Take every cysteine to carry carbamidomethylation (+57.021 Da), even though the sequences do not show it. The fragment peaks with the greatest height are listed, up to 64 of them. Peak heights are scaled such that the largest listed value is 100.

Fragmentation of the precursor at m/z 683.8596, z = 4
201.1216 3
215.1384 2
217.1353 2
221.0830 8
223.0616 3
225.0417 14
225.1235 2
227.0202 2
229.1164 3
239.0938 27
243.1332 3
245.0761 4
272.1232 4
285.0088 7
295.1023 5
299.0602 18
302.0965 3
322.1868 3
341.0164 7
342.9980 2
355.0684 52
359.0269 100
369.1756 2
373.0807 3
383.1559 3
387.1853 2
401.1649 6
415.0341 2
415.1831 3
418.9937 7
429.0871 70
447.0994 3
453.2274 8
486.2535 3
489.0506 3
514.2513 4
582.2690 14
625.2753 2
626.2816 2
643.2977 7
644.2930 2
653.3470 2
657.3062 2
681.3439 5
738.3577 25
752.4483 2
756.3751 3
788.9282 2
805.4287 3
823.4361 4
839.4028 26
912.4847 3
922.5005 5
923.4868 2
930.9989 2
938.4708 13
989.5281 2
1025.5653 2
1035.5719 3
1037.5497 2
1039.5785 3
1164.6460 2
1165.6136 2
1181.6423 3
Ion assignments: y(2) +FR = 322.1868 | y(3) +M = 453.2274 | y(4) +E = 582.2690 | y(5) +V = 681.3439 | y(6) +G = 738.3577 | y(7) +T = 839.4028 | y(8) +V = 938.4708 | y(9) +V = 1037.5497 | b(3) +VGD = 272.1232 | b(4) +E = 401.1649 | b(5) +I = 514.2513 | b(6) +E = 643.2977 | b(7) +I = 756.3751 | b(9) +VG = 912.4847 | b(10) +L = 1025.5653 | b(11) +R = 1181.6423 | y(17)-NH3^2 = 930.9989 | b(4)-H2O = 383.1559 | b(6)-H2O = 625.2753 | b(11)-NH3 = 1164.6460 | b(15)-H2O^2 = 788.9282 | b(19)-NH3^2 = 989.5281 | a(5) = 486.2535 | internal-GDE = 302.0965 | internal-TGVE = 387.1853 | internal-GDEI = 415.1831
Leading candidate: VGDEIEIVGLRPTQSTVVTGVEMFR
Match probability: 99%
Formula: C119H198N32O39S
Monoisotopic mass: 2731.4215 Da
Precursor error: -4.4 ppm
Share of listed intensity explained: 29%
Backbone bonds with an ion: 16 of 24
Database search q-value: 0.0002
Source protein: Elongation factor Tu (tufB, A0A0K2G9S8)
Position in protein: 246-270

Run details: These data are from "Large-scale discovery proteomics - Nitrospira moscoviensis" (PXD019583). The sample was prepared from Nitrospira moscoviensis. Sample details: run type: fraction series; strain: M-1; genome: NZ_CP011801.1; material: cells; medium: NOB mineral salts medium with nitrite; setting: membrane bioreactor, steady state; extract: soluble protein fraction, high pH reversed-phase fractionated; fraction: high pH fraction 7. Digestion: trypsin. Acquisition instrument: Q Exactive.